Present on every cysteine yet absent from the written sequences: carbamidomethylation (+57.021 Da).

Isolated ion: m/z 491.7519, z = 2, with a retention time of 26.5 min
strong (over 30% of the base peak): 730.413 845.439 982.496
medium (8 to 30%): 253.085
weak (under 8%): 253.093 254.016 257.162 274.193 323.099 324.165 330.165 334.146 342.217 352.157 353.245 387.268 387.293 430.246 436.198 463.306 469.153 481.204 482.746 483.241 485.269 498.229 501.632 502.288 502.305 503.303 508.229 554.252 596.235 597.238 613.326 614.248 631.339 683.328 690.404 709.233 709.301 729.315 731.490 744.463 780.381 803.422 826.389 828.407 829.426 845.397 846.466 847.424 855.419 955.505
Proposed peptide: HDVEDLVR (0.99)
Chemical formula: C41H67N13O15 | Theoretical neutral mass: 981.4880 Da | Bonds covered: 6 of 7 | Protein: Transcription termination/antitermination protein NusA (nusA, A0A1M5G7I2) | Species: Flavobacterium johnsoniae
Peak labels:
b_2: 253.093
y_2-NH3: 257.162
y_2: 274.193
a_3: 324.165
b_3-H2O: 334.146
b_3: 352.157
y_3: 387.268
b_4: 481.204
p-H2O 2+: 482.746
p-NH3 2+: 483.241
y_4-NH3: 485.269
y_4: 502.305
b_5: 596.235
y_5-H2O: 613.326
y_5: 631.339
y_6: 730.413
y_7-NH3: 828.407
y_7: 845.439
p: 982.496

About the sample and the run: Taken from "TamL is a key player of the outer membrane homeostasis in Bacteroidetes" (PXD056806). Species: Flavobacterium johnsoniae. The sample: medium: CYE medium. Digestion: trypsin. The instrument used was timsTOF Pro.